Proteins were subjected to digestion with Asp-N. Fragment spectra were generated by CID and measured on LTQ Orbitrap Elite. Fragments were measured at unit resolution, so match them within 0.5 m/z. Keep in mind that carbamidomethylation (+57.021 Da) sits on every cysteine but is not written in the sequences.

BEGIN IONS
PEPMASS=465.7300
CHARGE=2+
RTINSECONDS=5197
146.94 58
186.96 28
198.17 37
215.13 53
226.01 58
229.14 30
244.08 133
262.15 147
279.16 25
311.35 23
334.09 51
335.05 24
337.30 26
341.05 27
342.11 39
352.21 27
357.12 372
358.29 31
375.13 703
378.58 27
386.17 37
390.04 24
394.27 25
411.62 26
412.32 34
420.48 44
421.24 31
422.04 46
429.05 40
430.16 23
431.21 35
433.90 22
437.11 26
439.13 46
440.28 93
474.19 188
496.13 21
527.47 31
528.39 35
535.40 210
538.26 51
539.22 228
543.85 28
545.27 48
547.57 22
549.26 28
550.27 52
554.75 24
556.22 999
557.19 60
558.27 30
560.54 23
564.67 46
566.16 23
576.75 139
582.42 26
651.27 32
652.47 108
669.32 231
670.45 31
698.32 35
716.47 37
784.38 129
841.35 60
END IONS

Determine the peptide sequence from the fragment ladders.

The 2+ precursor at m/z 465.7300 corresponds to a neutral mass of 929.445 Da.

For the y series, read from the C-terminus and start from water plus a proton (19.018):
y? 146.94: +127.92 = a gap that may be K/Q, or A + G (this step gives no order)
y? 262.15: +115.21 = D
y? 375.13: +112.98 = L/I
y? 474.19: +99.06 = V
y? 545.27: +71.08 = A
Last y ion to MH+: 385.18 = an unassigned stretch

In the b series, reading runs from the N-terminus and begins at a proton (1.007):
b2 215.13: +214.12 = a gap that may be D + V, or L/I + T (this step gives no order)
b4 386.17: +171.04 = a gap that may be G + N (this step gives no order)
b6 556.22: +170.05 = a gap that may be A + V, or G + L/I (this step gives no order)
b7 669.32: +113.10 = L/I
b8 784.38: +115.06 = D
b9 841.35: +56.97 = G
Between the last b ion and the whole peptide (MH+ - H2O): 71.09 = A

These singly charged ions give only part of the sequence: (214.12 Da)(171.04 Da)AVLDGA. I and L are not distinguished.

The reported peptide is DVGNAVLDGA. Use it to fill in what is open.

214.12: DV, 214.095 by calculation
171.04: GN, 171.064 by calculation
The whole peptide comes to 929.445 Da, against 929.445 measured.

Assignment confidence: secure
Peak identities: b6 (556.22) | y4 (375.13) | y4-H2O (357.12) | b7 (669.32) | b6-NH3 (539.22) | y5 (474.19) | y3 (262.15) | a3 or y3-H2O (244.08) | b8 (784.38) | b5-NH3 (440.28) | b9 (841.35) | b6 M+1 (557.19) | y2 (146.94) | b2 (215.13) | b6-H2O (538.26) | y6 (545.27) | b5-H2O (439.13) | b4 (386.17) | y8-H2O (698.32) | b7-H2O (651.27) | y4-H2O M+1 (358.29) | b7 M+1 (670.45)